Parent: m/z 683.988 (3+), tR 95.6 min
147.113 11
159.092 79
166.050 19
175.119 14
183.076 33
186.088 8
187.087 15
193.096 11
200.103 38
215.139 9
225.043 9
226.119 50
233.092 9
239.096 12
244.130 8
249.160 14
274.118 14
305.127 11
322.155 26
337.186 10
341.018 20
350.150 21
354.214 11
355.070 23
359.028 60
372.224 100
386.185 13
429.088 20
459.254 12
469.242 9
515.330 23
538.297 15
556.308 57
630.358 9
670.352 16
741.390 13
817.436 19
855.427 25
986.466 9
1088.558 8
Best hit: AQWYIESWMNANPSPQK
Posterior probability: 0.99
Calculated monoisotopic mass: 2048.9414 Da; Explained intensity: 63%; Backbone bonds with an ion: 10 of 16; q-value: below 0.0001; Protein: Heparinase II/III-like family protein (BG04_3375, A0A0B6AMV6); Protein's organism: Priestia megaterium
Identified fragments: 147.113 [y1], 159.092 [immonium W], 183.076 [b2-NH3], 186.088 [int NA], 200.103 [b2], 226.119 [int PQ], 274.118 [int SW], 322.155 [int WY-CO], 350.150 [int WY], 354.214 [y3-H2O], 372.224 [y3], 386.185 [b3], 459.254 [y4], 538.297 [y5-H2O], 556.308 [y5], 670.352 [y6], 741.390 [y7], 855.427 [y8], 986.466 [y9]

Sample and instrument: Organism of origin: Priestia megaterium NBRC 15308 = ATCC 14581. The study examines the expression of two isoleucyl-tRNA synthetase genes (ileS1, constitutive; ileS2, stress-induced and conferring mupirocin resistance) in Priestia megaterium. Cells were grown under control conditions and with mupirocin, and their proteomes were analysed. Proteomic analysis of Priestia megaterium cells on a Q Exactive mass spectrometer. Sample details: strain: NBRC 15308 (ATCC 14581). The proteins underwent trypsin digestion. Spectrometer: Q Exactive.